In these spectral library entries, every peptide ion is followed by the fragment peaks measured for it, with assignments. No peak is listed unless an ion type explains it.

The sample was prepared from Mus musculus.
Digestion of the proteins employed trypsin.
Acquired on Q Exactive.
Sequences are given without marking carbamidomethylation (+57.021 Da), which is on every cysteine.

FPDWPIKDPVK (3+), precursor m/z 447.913
120.081 999 immonium F
129.103 268 y(1)-18
130.087 141 y(1)-17
147.113 203 y(1)
159.092 156 immonium W
169.134 89 int PV-28
185.092 46 int PD-28
197.129 49 int PV
213.088 135 int PD
246.181 25 y(2)
343.235 165 y(3)
398.752 29 y(7)^2
398.891 29 y(10)^3
399.167 51 int PDW
454.268 50 int PIKD
458.261 27 y(4)
586.360 26 y(5)
796.497 82 y(7)
Match confidence: high

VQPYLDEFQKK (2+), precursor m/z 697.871
101.071 78 immonium Q
120.081 191 immonium F
129.103 308 y(1)-18
130.087 88 y(1)-17
136.076 205 immonium Y
147.113 180 y(1)
200.139 125 a(2)
211.108 572 b(2)-17
228.135 805 b(2)
233.129 643 int PY-28
261.124 544 int PY
275.208 153 y(2)
276.134 98 int FQ
374.210 109 int PYL
403.268 83 y(3)
489.237 157 int PYLD
535.779 92 y(8)^2
550.336 166 y(4)
584.307 706 y(9)^2
618.276 76 int PYLDE
639.328 93 y(10)-18^2
639.832 116 y(10)-18^2 isotope
679.379 200 y(5)
794.406 280 y(6)
907.491 369 y(7)
1070.555 188 y(8)
1167.607 999 y(9)
Match confidence: high

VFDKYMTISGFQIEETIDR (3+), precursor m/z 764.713
175.119 456 y(1)
187.145 113 int TI-28
197.129 97 int TI-18
215.140 73 int TI
219.150 204 a(2)
243.135 40 int IE
244.130 92 y(4)-17^2
247.145 109 b(2)
276.134 169 int FQ
290.146 146 y(2)
292.130 75 int SGF
362.173 38 b(3)
403.232 103 y(3)
420.187 80 int SGFQ
504.279 278 y(4)
615.307 88 y(5)-18
633.322 423 y(5)
653.329 104 b(5)
744.353 155 y(6)-18
762.365 999 y(6)
784.371 98 b(6)
867.409 96 b(7)-18
875.449 780 y(7)
885.414 180 b(7)
980.485 95 b(8)-18
985.497 74 y(8)-18
986.480 214 y(8)-17
998.505 67 b(8)
1003.508 226 y(8)
1124.552 87 b(10)-18
1142.558 97 b(10)
1150.573 61 y(9)
1207.604 124 y(10)
1294.630 115 y(11)
Match confidence: high